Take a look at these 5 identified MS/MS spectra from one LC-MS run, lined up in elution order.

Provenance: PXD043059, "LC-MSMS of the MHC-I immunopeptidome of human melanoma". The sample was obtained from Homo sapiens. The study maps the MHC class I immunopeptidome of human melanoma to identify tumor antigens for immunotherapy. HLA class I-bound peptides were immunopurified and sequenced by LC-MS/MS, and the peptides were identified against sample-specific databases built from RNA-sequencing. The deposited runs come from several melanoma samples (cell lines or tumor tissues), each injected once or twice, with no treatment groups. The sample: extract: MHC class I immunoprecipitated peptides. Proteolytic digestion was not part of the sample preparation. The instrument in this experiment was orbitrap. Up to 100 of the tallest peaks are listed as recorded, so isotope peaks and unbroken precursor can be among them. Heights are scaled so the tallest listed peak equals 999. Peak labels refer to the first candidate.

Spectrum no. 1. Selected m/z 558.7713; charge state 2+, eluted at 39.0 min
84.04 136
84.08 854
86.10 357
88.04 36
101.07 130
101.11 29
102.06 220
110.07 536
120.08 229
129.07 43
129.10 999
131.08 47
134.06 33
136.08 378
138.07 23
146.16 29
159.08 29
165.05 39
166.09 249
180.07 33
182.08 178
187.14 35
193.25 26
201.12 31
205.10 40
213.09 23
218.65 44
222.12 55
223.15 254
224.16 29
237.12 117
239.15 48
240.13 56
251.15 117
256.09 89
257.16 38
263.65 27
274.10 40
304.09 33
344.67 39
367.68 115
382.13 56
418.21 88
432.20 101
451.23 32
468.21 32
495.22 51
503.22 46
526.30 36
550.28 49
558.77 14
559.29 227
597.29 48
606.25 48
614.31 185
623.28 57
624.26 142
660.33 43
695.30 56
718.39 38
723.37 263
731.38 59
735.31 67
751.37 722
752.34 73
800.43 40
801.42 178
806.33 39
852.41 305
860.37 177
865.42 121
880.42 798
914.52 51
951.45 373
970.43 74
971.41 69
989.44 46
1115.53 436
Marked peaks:
y1	166.09
y2	237.12
y4	503.22
y7	860.37
b2	257.16
b5	614.31
b6	751.37
b7	880.42
b8	951.45
y8-18	970.43
y8-17	971.41
b2-18	239.15
b2-17	240.13
b5-17	597.29
b6-17^2+	367.68
b7-17^2+	432.20
a1	101.11
a6	723.37
precursor^2+	558.77
internal EDH	382.13
internal LEDH	495.22
imm. E-18	84.04
imm. K-17	84.08
imm. L/I	86.10
imm. D	88.04
imm. Q	101.07
imm. E	102.06
imm. H	110.07
imm. F	120.08
Interpretation: KQLEDHEAF
Certainty: 99%
Modified residues: none
Molecular formula: C49H73N13O17
Precursor mass error: +3.0 ppm
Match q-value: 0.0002

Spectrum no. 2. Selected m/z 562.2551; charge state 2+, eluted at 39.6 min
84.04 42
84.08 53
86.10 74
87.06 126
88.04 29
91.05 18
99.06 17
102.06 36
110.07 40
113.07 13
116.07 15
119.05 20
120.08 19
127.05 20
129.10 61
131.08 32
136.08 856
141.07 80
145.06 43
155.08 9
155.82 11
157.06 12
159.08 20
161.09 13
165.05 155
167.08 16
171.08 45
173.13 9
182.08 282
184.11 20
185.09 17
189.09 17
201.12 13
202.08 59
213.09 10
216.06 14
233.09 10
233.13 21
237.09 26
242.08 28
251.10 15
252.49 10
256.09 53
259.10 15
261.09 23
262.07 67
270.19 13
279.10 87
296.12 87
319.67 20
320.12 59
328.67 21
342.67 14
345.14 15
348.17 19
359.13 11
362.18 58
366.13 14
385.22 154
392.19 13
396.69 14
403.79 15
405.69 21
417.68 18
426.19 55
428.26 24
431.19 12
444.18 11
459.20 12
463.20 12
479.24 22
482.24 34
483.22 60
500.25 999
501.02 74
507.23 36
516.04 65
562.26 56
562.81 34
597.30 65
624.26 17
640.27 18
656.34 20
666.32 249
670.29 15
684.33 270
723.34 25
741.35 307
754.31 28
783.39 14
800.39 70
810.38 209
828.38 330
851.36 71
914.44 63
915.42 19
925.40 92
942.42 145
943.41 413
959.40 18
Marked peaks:
y1	182.08
y2	296.12
y6	624.26
b2	270.19
b3	385.22
b4	500.25
b5	597.30
b6	684.33
b6^2+	342.67
b7	741.35
b8	828.38
b9	942.42
y2-17	279.10
y3-17	366.13
b4-18	482.24
b4-17	483.22
b6-18	666.32
b7-18	723.34
b7-18^2+	362.18
b8-18	810.38
b8-18^2+	405.69
b9-17	925.40
b9-17^2+	463.20
a8	800.39
a9	914.44
precursor^2+	562.26
internal SG-18	127.05
internal SG	145.06
internal PS-18	167.08
internal PS	185.09
internal SN	202.08
internal DP	213.09
internal GSN	259.10
imm. L/I	86.10
imm. N	87.06
imm. D	88.04
imm. Y	136.08
Interpretation: RLDDPSGSNY
Certainty: 99%
Modified residues: none
Molecular formula: C46H70N14O19
Precursor mass error: +1.3 ppm
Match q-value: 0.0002

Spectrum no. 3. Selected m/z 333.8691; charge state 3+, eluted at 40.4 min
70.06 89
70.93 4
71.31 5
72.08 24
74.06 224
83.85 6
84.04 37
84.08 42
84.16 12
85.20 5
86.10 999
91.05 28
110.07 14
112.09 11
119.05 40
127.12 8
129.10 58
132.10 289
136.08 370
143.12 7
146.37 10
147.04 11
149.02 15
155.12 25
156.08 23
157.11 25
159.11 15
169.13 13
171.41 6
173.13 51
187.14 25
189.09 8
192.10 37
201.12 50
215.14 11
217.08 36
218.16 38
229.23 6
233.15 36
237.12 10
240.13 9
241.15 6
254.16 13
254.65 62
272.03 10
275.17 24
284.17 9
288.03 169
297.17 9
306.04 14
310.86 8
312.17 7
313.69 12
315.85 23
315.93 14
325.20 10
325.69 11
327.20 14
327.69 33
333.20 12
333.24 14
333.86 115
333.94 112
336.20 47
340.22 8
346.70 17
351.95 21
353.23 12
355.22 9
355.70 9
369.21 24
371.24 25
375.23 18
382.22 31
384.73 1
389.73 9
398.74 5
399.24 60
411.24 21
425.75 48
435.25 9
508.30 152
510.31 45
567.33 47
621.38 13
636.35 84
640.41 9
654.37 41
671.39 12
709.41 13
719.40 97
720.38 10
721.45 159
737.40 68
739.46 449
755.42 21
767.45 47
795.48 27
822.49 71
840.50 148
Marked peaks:
y1	132.10
y2	233.15
b2	254.16
b3	325.20
b4	382.22
b5	510.31
b6	567.33
b6^2+	284.17
b7	654.37
b7^2+	327.69
b8	767.45
y2-18	215.14
b6-18^2+	275.17
b7-18	636.35
b8-18^2+	375.23
b9-18^2+	425.75
a8	739.46
imm. P	70.06
imm. T	74.06
imm. K-17	84.08
imm. L/I	86.10
imm. R-17	112.09
Interpretation: RPAGKGSITI
Certainty: 99%
Modified residues: none
Molecular formula: C43H78N14O13
Precursor mass error: -1.8 ppm
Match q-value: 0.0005

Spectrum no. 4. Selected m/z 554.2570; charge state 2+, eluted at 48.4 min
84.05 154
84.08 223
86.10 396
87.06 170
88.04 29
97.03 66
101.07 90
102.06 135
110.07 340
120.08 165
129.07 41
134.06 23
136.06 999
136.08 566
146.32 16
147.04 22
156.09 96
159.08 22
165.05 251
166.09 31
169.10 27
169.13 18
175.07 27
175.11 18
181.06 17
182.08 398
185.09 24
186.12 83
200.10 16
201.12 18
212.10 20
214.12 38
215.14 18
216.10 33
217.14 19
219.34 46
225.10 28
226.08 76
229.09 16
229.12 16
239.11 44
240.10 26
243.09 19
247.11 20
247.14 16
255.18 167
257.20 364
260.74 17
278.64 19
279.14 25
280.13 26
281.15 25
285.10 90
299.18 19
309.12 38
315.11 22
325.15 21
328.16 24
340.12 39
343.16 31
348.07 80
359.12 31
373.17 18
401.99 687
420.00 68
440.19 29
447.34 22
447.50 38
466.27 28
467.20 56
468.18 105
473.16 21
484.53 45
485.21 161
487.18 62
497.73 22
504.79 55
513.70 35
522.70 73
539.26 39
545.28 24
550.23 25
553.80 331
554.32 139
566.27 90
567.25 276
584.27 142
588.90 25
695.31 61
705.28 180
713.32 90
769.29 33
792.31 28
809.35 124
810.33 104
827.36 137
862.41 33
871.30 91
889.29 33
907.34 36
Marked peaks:
y1	182.08
y2	281.15
b4	485.21
b5	584.27
b6	713.32
b7	827.36
b2-18	239.11
b2-17	240.10
b4-18	467.20
b4-17	468.18
b5-18	566.27
b5-17	567.25
b6-18	695.31
b7-18	809.35
b7-17	810.33
a1	101.07
internal NVE-18	325.15
internal NNV	328.16
internal NVE	343.16
imm. E-18	84.05
imm. N	87.06
imm. E	102.06
imm. Y	136.08
Interpretation: QQNNVENVY
Certainty: 99%
Modified residues: none
Molecular formula: C46H70N14O18
Precursor mass error: +0.2 ppm
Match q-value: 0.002

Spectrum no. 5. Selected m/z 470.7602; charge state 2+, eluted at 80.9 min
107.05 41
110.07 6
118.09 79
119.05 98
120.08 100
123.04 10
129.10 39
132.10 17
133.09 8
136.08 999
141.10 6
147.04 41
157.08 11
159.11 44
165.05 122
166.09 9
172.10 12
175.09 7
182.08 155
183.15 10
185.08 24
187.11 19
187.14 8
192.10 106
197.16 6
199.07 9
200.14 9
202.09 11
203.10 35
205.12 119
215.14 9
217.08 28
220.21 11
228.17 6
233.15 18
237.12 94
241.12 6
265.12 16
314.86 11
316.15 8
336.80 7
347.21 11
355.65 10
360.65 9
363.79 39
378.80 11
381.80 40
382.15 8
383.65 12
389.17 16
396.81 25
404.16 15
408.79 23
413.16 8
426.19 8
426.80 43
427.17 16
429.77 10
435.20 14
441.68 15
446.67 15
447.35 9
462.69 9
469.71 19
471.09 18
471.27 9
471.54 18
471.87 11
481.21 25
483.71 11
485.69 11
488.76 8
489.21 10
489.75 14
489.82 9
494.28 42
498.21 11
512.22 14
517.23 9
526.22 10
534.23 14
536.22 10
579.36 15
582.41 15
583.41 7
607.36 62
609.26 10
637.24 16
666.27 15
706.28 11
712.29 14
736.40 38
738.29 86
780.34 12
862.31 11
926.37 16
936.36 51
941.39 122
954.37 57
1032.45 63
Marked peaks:
y1	118.09
y2	205.12
b2	200.14
b3	347.21
b4	494.28
b5	607.36
b6	736.40
y2-18	187.11
y3-18	316.15
a5	579.36
imm. F	120.08
Interpretation: KAFFIESV
Certainty: 90%
Modified residues: none
Molecular formula: C46H69N9O12
Precursor mass error: -0.8 ppm
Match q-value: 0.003